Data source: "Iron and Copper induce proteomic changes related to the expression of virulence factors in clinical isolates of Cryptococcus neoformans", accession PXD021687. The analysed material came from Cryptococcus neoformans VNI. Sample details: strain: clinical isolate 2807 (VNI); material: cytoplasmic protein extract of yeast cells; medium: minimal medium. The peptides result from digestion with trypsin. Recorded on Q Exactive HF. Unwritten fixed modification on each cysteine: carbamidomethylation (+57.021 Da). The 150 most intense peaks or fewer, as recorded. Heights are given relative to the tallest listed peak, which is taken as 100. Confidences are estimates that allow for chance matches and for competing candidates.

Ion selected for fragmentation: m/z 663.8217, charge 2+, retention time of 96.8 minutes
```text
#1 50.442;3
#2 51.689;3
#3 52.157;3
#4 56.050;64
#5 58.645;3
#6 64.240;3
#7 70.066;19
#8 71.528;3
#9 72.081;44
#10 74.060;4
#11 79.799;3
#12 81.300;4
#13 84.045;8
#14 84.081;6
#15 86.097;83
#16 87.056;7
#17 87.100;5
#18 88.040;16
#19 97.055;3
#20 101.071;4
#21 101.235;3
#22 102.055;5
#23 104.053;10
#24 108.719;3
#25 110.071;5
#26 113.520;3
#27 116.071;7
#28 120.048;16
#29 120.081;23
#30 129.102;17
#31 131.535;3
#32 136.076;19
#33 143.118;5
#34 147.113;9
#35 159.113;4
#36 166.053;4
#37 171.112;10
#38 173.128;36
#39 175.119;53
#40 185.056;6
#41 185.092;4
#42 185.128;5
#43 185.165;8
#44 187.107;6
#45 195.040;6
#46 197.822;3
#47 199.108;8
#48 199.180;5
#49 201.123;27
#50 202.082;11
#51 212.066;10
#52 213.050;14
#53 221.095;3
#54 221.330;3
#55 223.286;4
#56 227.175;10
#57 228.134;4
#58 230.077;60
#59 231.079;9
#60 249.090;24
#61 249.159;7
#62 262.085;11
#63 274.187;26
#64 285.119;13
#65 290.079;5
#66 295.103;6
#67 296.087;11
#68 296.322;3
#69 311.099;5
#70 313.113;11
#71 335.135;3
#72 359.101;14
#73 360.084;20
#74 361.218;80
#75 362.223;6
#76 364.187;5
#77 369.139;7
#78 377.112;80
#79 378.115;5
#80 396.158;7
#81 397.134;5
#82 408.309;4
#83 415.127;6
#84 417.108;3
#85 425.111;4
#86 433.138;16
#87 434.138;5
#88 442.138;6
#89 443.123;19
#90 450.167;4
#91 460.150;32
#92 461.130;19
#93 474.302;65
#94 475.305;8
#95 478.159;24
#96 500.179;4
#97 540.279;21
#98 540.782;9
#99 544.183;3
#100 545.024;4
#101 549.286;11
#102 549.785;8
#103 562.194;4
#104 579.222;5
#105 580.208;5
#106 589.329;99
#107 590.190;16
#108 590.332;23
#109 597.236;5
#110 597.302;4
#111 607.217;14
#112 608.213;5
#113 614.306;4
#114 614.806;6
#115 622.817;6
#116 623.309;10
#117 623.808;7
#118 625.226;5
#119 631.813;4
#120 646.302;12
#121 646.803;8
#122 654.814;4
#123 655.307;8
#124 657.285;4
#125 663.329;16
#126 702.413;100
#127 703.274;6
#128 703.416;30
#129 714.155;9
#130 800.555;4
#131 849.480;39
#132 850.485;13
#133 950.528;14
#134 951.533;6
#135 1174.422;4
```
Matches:
1. DNM(+15.99)TFLDLSVR, probability 0.99
Modified residues: oxidation on M3; Monoisotopic mass: 1325.6286 Da; Error: +0.2 ppm; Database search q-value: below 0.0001; Protein: UTP--glucose-1-phosphate uridylyltransferase (CNAG_02748, J9VMZ2); Location: 136-146; Species: Cryptococcus neoformans
Fragment assignments:
  72.081 imm(V)
  74.060 imm(T)
  86.097 imm(L/I)
  87.056 imm(N)
  87.100 imm(L/I)+i
  88.040 a1
  104.053 imm(M)
  120.081 imm(F)
  159.113 int SV-CO
  173.128 int LS-CO
  175.119 y1
  187.107 int SV
  201.123 int LS
  202.082 a2
  212.066 b2-H2O
  213.050 b2-NH3
  221.095 int M(+15.99)T-CO
  230.077 b2
  231.079 int M(+15.99)T-H2O
  249.090 int M(+15.99)T
  262.085 int NM(+15.99)
  274.187 y2
  313.113 b3-CH4SO
  359.101 b3-H2O
  360.084 b3-NH3
  361.218 y3
  362.223 y3+i
  377.112 b3
  378.115 b3+i
  396.158 int M(+15.99)TF
  450.167 a4
  460.150 b4-H2O
  461.130 b4-NH3
  474.302 y4
  475.305 y4+i
  478.159 b4
  540.279 y9-H2O²⁺
  540.782 y9-H2O²⁺+i
  549.286 y9²⁺
  549.785 y9²⁺+i
  589.329 y5
  590.332 y5+i
  597.236 a5
  597.302 y10-H2O²⁺
  607.217 b5-H2O
  625.226 b5
  654.814 parent-H2O²⁺
  655.307 parent-NH3²⁺
  702.413 y6
  703.416 y6+i
  849.480 y7
  850.485 y7+i
  950.528 y8
  951.533 y8+i